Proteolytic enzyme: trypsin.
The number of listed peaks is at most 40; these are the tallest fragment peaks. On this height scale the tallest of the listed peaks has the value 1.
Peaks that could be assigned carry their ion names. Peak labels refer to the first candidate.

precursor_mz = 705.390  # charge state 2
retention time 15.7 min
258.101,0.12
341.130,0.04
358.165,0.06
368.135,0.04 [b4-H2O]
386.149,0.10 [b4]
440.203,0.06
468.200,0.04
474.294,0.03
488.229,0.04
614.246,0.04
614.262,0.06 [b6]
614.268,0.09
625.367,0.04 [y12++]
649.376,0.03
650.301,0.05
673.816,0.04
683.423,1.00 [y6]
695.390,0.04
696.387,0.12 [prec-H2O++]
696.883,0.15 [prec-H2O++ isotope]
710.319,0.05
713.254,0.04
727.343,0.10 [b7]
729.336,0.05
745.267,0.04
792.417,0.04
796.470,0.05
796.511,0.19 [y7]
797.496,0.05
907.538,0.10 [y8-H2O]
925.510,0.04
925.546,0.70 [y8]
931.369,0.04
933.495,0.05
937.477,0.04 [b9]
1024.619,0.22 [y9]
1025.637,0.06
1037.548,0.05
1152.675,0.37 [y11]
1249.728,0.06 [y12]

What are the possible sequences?
#1 C(cam)PGAVELPLVAQR (prob. 0.99)